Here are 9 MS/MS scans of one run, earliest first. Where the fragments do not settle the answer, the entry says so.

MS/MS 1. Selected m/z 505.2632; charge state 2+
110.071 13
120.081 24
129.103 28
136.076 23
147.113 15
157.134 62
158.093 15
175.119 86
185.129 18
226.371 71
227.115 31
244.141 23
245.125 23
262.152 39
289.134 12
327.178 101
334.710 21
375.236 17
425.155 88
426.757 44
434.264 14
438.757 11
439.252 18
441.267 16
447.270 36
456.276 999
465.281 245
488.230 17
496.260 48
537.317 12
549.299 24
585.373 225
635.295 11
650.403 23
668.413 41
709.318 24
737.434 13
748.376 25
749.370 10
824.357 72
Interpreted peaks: 175.119 y1; 262.152 y2; 375.236 y3; 585.373 y5; 244.141 b2; 425.155 b3; 635.295 b5; 748.376 b6; 158.093 y1-NH3; 245.125 y2-NH3; 668.413 y6-H3PO4; 334.710 y6-H3PO4²⁺; 227.115 b2-NH3; 327.178 b3-H3PO4; 537.317 b5-H3PO4; 650.403 b6-H3PO4; 737.434 b7-H3PO4; 456.276 p-H3PO4²⁺; 496.260 p-H2O²⁺
Rank 1: SRT[+79.9663]PLISR
Confidence: 99%
Molecular formula: C39H73N14O15P
Organism: Homo sapiens
Order not shown by the fragments: S1-R2, P4-L5

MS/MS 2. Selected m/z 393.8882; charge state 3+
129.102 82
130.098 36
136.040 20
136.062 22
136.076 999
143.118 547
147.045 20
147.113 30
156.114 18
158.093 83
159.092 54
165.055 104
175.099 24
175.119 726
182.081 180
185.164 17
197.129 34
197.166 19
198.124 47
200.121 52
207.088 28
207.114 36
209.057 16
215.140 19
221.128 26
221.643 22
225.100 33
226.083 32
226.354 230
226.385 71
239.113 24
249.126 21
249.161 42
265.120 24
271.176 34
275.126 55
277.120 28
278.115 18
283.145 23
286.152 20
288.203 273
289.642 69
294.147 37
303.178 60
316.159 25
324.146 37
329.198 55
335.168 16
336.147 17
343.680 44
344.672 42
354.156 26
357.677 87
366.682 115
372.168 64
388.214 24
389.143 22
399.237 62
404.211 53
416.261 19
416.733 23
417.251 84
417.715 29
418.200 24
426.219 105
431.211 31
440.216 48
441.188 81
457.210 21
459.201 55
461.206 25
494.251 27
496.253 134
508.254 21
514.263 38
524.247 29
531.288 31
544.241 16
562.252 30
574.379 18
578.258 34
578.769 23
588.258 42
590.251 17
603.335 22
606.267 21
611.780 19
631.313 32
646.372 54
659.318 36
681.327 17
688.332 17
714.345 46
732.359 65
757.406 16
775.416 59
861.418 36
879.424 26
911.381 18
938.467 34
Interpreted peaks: 175.119 y1; 303.178 y2; 416.261 y3; 646.372 y5; 775.416 y6; 388.214 y6²⁺; 938.467 y7; 158.093 y1-NH3; 286.152 y2-NH3; 399.237 y3-NH3; 200.121 y3-NH3²⁺; 757.406 y6-H2O; 136.076 imm(Y)
Rank 1: KIYEFT[-18.0106]LQR
Confidence: 80%
Lower-ranked matches: KIYE[-18.0106]FTLQR - 10%
Organism: Homo sapiens

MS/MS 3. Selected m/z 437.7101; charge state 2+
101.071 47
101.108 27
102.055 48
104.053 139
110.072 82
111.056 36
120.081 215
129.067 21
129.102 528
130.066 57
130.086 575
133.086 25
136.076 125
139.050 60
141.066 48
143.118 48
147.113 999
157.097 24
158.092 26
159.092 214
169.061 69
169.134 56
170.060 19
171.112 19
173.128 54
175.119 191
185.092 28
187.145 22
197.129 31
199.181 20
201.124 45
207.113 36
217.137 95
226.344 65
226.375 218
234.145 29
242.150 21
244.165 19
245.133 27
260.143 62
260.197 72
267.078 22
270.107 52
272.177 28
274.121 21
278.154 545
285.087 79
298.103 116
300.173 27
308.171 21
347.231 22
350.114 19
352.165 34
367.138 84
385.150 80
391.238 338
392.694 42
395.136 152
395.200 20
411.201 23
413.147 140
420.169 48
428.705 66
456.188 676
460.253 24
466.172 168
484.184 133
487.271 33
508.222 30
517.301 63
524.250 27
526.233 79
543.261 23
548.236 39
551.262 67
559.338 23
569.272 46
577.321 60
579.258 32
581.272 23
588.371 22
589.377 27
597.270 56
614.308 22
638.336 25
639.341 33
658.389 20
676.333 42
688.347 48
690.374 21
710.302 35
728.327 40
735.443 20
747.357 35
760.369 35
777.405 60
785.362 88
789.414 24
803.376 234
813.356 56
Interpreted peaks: 147.113 y1; 278.154 y2; 391.238 y3; 577.321 y4; 803.376 y6; 169.061 b2; 298.103 b3; 484.184 b4; 597.270 b5; 129.102 y1-H2O; 130.086 y1-NH3; 260.143 y2-H2O; 688.347 y5-H2O; 785.362 y6-H2O; 466.172 b4-H2O; 579.258 b5-H2O; 710.302 b6-H2O; 141.066 a2; 270.107 a3; 456.188 a4; 569.272 a5; 428.705 p-H2O²⁺; 217.137 LM-CO internal; 245.133 LM internal; 272.177 WL-CO internal; 300.173 WL internal; 395.136 D[-18.0106]EW-H2O internal; 413.147 D[-18.0106]EW internal; 526.233 D[-18.0106]EWL internal; 101.108 imm(K); 102.055 imm(E); 104.053 imm(M); 159.092 imm(W)
Rank 1: AD[-18.0106]EWLMK
Confidence: 80%
Lower-ranked matches: ADE[-18.0106]WLMK - 10%

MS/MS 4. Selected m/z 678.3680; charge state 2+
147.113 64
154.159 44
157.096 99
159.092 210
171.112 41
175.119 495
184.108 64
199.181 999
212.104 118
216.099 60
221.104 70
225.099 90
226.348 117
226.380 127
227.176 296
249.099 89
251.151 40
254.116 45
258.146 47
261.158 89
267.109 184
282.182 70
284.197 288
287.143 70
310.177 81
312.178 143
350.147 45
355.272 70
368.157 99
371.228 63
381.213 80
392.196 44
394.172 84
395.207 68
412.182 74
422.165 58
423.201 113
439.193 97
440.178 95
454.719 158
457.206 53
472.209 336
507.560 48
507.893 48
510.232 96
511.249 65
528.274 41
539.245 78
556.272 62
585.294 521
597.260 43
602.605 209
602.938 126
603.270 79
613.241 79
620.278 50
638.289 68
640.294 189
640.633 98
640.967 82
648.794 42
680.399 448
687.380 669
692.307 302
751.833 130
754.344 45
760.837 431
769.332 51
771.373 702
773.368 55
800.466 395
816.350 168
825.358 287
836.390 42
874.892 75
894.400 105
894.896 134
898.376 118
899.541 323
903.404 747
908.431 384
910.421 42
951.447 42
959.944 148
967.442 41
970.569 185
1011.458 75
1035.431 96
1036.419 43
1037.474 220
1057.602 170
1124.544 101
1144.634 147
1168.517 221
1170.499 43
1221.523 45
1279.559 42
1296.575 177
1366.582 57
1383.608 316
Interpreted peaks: 175.119 y1; 687.380 y7; 800.466 y8; 899.541 y9; 970.569 y10; 1057.602 y11; 1144.634 y12; 212.104 b2; 457.206 b5; 556.272 b6; 368.157 b4-H2O; 439.193 b5-H2O; 184.108 a2
Rank 1: [+57.0215]-GPSSAVLPSALGSR
Confidence: 60%

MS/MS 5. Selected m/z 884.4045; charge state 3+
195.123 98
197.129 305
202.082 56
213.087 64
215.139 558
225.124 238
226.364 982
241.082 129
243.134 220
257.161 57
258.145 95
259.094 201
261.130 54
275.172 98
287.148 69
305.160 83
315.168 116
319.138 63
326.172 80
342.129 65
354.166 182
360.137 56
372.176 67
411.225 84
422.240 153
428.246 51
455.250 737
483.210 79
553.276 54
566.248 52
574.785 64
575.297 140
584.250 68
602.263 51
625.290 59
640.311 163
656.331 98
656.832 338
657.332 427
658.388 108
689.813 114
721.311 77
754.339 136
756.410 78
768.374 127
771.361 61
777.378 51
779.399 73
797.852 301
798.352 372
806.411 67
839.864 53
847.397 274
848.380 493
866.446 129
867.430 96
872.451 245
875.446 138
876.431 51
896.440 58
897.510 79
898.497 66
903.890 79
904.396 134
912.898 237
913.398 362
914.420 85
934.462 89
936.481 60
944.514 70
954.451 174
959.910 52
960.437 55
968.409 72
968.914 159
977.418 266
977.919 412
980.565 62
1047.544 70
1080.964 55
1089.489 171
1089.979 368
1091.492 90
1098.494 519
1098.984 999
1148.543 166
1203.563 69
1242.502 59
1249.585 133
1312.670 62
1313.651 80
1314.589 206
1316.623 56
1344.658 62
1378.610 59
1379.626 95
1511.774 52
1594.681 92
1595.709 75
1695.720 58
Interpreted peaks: 275.172 y2; 422.240 y3; 553.276 y4; 640.311 y5; 768.374 y6; 954.451 y7; 1091.492 y8; 1148.543 y9; 1249.585 y10; 625.290 y10²⁺; 1378.610 y11; 689.813 y11²⁺; 754.339 y12²⁺; 1594.681 y13; 797.852 y13²⁺; 1695.720 y14; 848.380 y14²⁺; 912.898 y15²⁺; 977.418 y16²⁺; 1098.494 y18²⁺; 257.161 y2-H2O; 258.145 y2-NH3; 566.248 y9-NH3²⁺; 839.864 y14-NH3²⁺; 903.890 y15-H2O²⁺; 904.396 y15-NH3²⁺; 968.409 y16-H2O²⁺; 968.914 y16-NH3²⁺; 1089.489 y18-H2O²⁺; 1089.979 y18-NH3²⁺; 342.129 EET-H2O internal; 354.166 ELE-H2O internal; 360.137 EET internal; 372.176 ELE internal; 798.352 y13²⁺+i; 913.398 y15²⁺+i; 977.919 y16²⁺+i; 1379.626 y11+i
Rank 1: GLQ[+0.9840]RELEETSEETGHWQSMFQK
Confidence: 65%
Lower-ranked matches: GLQRELEETSEETGHWQSMFQK as its M+1 isotope - 25%
Organism: Homo sapiens

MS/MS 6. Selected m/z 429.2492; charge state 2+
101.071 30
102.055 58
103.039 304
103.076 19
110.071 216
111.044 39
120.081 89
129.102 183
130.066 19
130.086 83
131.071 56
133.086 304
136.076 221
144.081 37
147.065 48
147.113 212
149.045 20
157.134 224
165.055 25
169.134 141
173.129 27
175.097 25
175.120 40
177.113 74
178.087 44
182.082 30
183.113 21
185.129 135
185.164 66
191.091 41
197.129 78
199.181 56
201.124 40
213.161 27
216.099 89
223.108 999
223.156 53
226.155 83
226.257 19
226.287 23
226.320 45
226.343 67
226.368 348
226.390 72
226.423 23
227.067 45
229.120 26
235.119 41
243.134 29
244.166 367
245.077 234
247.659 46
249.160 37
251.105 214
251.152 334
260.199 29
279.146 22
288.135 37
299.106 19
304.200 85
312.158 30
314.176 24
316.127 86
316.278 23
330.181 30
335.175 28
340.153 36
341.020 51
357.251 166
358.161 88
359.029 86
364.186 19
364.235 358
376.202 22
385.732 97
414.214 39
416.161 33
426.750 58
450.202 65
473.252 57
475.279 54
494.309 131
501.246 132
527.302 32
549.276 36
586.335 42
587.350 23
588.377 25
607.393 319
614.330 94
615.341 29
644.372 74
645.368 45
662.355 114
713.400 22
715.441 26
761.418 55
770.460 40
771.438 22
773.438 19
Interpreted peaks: 147.113 y1; 244.166 y2; 357.251 y3; 494.309 y4; 247.659 y4²⁺; 607.393 y5; 304.200 y5²⁺; 770.460 y6; 385.732 y6²⁺; 251.105 b2; 364.186 b3; 501.246 b4; 614.330 b5; 129.102 y1-H2O; 130.086 y1-NH3; 226.155 y2-H2O; 223.108 a2; 473.252 a4; 586.335 a5; 364.235 LHL internal; 414.214 YLH internal; 527.302 YLHL internal; 110.071 imm(H); 136.076 imm(Y)
Rank 1: SYLHLPK
Confidence: 99%
Molecular formula: C41H64N10O10
Organism: Homo sapiens
Order not shown by the fragments: none

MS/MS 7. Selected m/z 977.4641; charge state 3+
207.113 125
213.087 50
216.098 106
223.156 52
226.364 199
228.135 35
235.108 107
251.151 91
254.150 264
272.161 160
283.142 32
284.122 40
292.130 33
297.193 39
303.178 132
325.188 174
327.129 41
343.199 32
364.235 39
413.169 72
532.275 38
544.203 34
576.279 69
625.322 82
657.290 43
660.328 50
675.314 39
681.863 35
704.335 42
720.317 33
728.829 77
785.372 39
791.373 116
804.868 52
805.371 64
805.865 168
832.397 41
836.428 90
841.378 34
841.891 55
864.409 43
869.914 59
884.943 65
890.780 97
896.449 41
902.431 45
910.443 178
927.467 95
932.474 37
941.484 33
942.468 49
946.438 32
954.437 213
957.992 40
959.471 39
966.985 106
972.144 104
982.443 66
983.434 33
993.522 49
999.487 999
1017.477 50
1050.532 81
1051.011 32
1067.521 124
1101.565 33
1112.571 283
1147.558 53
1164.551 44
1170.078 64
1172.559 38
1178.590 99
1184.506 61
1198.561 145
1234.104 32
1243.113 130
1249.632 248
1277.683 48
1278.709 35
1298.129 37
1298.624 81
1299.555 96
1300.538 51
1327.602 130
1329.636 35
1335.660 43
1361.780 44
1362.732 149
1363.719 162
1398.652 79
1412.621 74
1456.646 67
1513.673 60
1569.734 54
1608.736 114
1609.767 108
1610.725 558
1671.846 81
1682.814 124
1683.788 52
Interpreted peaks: 1277.683 y13; 1298.624 y24²⁺; 235.108 b2; 207.113 a2
Rank 1: SFVSSQ[+0.9840]SFSHC[+57.0215]FLHSTSAEAVAMGLLK as its M+1 isotope
Confidence: 35%
Lower-ranked matches: SFVSSQSFSHC[+57.0215]FLHSTSAEAVAMGLLK as its M+2 isotope - 15%; QSSSSDTDLSLTPKTGM[+15.9949]GSGSAGKEGGPFK - 5%

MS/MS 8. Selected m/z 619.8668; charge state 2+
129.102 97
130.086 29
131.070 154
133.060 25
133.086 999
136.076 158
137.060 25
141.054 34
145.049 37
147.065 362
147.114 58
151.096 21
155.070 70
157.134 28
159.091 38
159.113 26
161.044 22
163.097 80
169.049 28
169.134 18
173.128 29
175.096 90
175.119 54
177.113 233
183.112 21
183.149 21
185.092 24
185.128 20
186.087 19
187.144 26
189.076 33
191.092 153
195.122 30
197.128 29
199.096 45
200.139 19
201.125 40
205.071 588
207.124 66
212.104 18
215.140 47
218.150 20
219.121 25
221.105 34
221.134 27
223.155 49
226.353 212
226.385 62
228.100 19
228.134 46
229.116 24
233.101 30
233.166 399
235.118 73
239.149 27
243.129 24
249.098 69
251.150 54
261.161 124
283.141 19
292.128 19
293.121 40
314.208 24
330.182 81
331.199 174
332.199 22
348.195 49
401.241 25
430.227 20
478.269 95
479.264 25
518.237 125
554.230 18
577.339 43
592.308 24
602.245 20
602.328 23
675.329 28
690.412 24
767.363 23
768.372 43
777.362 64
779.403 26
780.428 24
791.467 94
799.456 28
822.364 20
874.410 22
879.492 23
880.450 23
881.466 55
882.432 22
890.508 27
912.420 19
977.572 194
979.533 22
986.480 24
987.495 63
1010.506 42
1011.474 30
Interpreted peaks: 147.114 y1; 331.199 y3; 478.269 y4; 577.339 y5; 791.467 y7; 977.572 y9; 261.161 b2; 348.195 b3; 129.102 y1-H2O; 130.086 y1-NH3; 330.182 b3-H2O; 233.166 a2
Rank 1: FLSVTLVFPSK as its M+1 isotope
Confidence: 99%
Molecular formula: C61H96N12O15
Organism: Homo sapiens
Order not shown by the fragments: F1-L2, T5-L6, P9-S10

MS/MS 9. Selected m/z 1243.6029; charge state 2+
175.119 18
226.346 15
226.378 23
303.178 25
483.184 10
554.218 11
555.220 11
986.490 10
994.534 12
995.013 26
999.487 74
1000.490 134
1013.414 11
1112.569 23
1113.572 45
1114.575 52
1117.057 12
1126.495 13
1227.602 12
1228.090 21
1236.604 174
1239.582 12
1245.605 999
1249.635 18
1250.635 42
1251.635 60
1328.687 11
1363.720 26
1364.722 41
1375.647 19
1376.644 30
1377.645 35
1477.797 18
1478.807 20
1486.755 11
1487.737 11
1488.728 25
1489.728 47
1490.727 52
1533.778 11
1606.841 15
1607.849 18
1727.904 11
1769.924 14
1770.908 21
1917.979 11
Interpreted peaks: 175.119 y1; 303.178 y2; 999.487 y8; 1112.569 y9; 1249.635 y10; 483.184 b4-H2O; 554.218 b5-H2O
Rank 1: EQQN[+0.9840]AFYEILHLPNLNEEQR
Confidence: 40%
Lower-ranked matches: EQ[+0.9840]QNAFYEILHLPNLNEEQR - 35%; EQQ[+0.9840]NAFYEILHLPNLNEEQR - 10%
Organism: Staphylococcus aureus

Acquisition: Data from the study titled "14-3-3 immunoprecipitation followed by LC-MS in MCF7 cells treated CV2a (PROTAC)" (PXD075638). Organism of origin: Homo sapiens. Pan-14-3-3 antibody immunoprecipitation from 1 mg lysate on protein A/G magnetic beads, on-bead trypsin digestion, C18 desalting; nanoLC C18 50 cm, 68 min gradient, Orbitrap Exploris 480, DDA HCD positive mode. Sample conditions: strain: MCF7; material: cells; extract: pan-14-3-3 immunoprecipitation. Digestion of the proteins employed trypsin. The peptide ions were fragmented by HCD; the mass spectrometer was Orbitrap Exploris 480.